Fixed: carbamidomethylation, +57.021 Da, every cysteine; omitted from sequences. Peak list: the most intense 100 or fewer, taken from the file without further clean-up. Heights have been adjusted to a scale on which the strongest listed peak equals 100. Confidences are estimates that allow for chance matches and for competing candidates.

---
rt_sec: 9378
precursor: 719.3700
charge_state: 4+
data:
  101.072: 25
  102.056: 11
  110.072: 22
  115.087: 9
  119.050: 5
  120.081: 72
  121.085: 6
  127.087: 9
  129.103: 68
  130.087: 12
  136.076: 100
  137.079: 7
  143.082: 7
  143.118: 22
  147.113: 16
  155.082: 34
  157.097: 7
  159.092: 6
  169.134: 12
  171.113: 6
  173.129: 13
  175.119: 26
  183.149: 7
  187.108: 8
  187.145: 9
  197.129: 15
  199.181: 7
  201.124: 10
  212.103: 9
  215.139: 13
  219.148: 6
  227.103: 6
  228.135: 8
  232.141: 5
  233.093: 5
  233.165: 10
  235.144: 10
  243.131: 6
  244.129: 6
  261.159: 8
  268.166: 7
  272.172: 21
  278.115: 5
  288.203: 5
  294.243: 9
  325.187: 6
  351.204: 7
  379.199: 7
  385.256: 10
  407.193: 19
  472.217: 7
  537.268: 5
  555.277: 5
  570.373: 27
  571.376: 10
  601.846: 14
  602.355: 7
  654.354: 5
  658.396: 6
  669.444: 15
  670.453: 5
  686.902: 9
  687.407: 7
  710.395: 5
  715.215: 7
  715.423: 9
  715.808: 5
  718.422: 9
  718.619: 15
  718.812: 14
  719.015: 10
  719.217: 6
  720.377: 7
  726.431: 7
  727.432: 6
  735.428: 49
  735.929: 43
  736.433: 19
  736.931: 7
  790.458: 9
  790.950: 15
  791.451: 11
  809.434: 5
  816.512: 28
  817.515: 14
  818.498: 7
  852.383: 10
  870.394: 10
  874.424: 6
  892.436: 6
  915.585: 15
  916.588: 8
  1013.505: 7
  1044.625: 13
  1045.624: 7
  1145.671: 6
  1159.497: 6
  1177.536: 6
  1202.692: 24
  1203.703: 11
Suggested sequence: YGGPPPDSVYSGVQ(deam)PGIGTEVFVGKIPR
Conf.: moderate
Other possibilities: YGGPPPDSVYSGVQPGIGTEVFVGKIPR as its M+1 isotope (very low)
The 1 Da shift has two readings: isotope or deamidation.
Protein's organism: Homo sapiens
Observed mass: 2873.451 Da
Fragment ions under the best match: 102.056 = imm E, 120.081 = imm F, 121.085 = imm F iso1, 127.087 = int(GP-CO), 129.103 = int(GV-CO), 136.076 = imm Y, 137.079 = imm Y iso1, 143.118 = int(GI-CO), 155.082 = int(GP), 157.097 = int(GV), 171.113 = int(GI), 175.119 = y1, 187.108 = int(SV), 212.103 = int(GGP), 227.103 = int(Q(deam)P), 228.135 = int(GIG), 244.129 = int(SGV), 268.166 = int(PGI), 272.172 = y2, 278.115 = b3, 325.187 = int(PGIG), 385.256 = y3, 407.193 = int(PPPD), 472.217 = b5, 555.277 = int(PGIGTE), 570.373 = y5, 571.376 = y5 iso1, 601.846 = y11^2, 658.396 = y12^2, 669.444 = y6, 670.453 = y6 iso1, 686.902 = y13^2, 687.407 = y13^2 iso1, 726.431 = y14-H2O^2, 735.428 = y14^2, 735.929 = y14^2 iso1, 736.433 = y14^2 iso2, 736.931 = y14^2 iso3, 790.950 = y15-H2O^2, 791.451 = y15-H2O^2 iso1, 816.512 = y7, 817.515 = y7 iso1, 852.383 = b9-H2O, 870.394 = b9, 915.585 = y8, 916.588 = y8 iso1, 1044.625 = y9, 1045.624 = y9 iso1, 1145.671 = y10, 1159.497 = b12-H2O, 1202.692 = y11, 1203.703 = y11 iso1

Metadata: Source species: Homo sapiens. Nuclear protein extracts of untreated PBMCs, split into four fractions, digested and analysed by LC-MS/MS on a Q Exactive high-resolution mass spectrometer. Sample details: material: peripheral blood mononuclear cells; treatment: untreated control; extract: nuclear proteins; method: Q Exactive LC-MS/MS. Proteolysis was carried out with trypsin. The experiment used HCD for fragmentation.